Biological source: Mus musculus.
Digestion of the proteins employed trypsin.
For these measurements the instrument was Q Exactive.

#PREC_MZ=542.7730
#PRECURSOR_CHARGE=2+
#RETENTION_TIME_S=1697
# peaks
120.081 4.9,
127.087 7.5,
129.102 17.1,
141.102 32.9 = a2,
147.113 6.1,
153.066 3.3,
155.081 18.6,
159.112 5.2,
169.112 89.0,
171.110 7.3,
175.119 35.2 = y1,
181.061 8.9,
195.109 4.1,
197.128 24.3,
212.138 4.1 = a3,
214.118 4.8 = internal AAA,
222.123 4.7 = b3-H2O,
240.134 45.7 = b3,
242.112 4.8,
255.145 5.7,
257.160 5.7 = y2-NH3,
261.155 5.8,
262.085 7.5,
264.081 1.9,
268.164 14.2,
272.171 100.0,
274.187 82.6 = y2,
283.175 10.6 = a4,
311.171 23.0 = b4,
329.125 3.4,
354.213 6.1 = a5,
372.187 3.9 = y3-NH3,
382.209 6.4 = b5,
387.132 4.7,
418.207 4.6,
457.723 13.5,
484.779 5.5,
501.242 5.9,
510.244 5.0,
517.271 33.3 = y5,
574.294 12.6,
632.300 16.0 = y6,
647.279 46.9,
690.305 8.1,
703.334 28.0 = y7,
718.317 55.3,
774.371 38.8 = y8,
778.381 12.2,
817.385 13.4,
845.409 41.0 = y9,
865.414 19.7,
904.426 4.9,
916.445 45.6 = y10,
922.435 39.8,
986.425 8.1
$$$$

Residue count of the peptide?
Residues: 12.

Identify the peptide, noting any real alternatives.
APAAAADAGDVR (prob. 0.99)